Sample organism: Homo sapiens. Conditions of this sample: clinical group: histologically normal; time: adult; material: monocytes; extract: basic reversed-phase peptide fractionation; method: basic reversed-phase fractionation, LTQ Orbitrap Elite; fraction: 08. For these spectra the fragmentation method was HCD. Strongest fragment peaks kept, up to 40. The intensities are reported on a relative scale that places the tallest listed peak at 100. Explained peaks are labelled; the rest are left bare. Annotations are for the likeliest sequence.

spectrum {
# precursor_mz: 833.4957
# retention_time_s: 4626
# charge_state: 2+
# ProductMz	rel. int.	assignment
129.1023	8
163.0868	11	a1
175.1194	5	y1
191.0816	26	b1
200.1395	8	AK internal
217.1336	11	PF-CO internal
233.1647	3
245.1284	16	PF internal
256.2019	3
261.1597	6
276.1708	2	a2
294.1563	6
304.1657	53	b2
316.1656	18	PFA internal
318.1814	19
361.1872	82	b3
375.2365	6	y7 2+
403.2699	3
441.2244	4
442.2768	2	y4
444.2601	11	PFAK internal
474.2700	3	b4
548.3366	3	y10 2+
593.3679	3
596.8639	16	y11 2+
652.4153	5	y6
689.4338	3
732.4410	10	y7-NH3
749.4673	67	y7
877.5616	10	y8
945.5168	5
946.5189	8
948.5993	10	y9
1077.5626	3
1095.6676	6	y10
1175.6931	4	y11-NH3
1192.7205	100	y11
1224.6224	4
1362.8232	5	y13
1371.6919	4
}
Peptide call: (carb)-FLGIPFAKPPLGPLR, probability 99%
Cleavages seen: 11 of 14
Measured neutral mass: 1664.977 Da
Residues whose order the peaks leave open: P10-L11, G12-L14